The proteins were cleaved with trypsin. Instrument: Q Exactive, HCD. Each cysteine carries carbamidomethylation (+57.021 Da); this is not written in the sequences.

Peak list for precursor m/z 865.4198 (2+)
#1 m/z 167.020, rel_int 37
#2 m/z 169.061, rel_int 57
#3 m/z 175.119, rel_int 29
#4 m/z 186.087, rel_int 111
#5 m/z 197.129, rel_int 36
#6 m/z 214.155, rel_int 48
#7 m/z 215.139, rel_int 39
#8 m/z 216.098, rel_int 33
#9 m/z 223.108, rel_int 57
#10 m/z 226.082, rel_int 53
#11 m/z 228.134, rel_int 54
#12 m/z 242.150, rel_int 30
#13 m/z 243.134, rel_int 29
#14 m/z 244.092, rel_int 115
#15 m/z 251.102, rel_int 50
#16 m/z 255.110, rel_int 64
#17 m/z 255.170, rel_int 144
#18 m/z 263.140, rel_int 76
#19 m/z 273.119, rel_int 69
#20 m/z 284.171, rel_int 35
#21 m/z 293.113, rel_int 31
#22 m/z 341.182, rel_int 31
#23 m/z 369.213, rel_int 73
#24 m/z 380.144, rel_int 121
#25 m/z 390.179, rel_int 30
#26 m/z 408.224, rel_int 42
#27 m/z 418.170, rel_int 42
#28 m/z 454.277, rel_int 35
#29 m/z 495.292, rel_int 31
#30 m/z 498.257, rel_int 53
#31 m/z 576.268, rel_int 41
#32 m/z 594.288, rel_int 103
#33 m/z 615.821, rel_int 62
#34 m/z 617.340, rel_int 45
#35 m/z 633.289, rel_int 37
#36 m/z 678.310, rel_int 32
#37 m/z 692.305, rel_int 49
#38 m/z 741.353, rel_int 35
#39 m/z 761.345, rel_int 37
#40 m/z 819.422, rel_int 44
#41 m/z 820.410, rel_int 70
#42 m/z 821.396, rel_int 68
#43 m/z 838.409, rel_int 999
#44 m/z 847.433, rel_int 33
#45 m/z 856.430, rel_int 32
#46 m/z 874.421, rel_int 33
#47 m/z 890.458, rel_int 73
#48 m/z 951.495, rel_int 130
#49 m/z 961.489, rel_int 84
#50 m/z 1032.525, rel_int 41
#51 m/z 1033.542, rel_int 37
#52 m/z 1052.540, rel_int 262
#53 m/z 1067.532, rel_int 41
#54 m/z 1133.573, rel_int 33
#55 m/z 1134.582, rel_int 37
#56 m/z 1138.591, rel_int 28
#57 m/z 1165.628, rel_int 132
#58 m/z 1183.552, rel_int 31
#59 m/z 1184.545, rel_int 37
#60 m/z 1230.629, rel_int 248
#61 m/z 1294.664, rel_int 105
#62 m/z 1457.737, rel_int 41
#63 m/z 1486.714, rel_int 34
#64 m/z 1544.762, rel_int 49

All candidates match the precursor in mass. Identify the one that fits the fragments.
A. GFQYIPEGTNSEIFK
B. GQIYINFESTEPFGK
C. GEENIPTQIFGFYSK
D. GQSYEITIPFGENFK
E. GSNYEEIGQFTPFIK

Option D, GQSYEITIPFGENFK. Matching b and y ions: 0 for A, 2 for B, 1 for C, 13 for D and 0 for E.

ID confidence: 90%
Peak identities:
408.224,y3
594.288,y5
741.353,y6
838.409,y7
951.495,y8
1052.540,y9
1165.628,y10
1294.664,y11
1457.737,y12
1544.762,y13
186.087,b2
273.119,b3
678.310,b6
169.061,b2-NH3
255.110,b3-H2O
418.170,b4-H2O
761.345,b7-H2O
197.129,int(IT-H2O)
215.139,int(IT)
216.098,int(QS)
223.108,int(SY-CO)
226.082,int(EN-H2O)
243.134,int(EI)
244.092,int(EN)
251.102,int(SY)
293.113,int(YE)
380.144,int(SYE)
692.305,int(PFGENF)